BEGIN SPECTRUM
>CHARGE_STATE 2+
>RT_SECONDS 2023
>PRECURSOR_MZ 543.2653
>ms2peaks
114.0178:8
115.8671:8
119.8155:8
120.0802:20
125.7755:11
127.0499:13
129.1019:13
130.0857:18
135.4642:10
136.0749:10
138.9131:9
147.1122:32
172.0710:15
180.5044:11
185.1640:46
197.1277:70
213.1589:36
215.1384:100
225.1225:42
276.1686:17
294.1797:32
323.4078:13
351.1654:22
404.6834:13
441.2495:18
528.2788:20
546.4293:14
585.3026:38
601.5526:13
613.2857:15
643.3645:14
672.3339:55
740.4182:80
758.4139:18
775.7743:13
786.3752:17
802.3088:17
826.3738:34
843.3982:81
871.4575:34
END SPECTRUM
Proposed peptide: ELGNSGSFFK
Est. probability: 0.99
Theoretical neutral mass: 1084.5189 Da
Precursor error: -2.6 ppm
Share of listed intensity explained: 52%
Backbone bonds with an ion: 8 of 9
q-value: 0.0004
Protein match: UDP-N-acetylenolpyruvoylglucosamine reductase (murB, A5FNG4)
Position in protein: 231-240
Organism: Flavobacterium johnsoniae
Observed mass: 1084.516 Da
Order taken from the database: E1-L2
Ion assignments: 147.1122 y1; 294.1797 y2; 441.2495 y3; 528.2788 y4; 585.3026 y5; 672.3339 y6; 786.3752 y7; 843.3982 y8; 129.1019 y1-H2O; 130.0857 y1-NH3; 276.1686 y2-H2O; 826.3738 y8-NH3; 225.1225 b2-H2O; 215.1384 a2; 172.0710 int. GN; 120.0802 Imm-F

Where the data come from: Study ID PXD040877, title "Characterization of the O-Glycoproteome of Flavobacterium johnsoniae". The biological source of the sample is Flavobacterium johnsoniae UW101. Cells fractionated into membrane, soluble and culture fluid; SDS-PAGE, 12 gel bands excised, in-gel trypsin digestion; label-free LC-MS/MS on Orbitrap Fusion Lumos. Sample conditions: strain: UW101; extract: SDS-PAGE gel bands, trypsin digest. The digest was prepared with trypsin. Acquired on Orbitrap Fusion Lumos.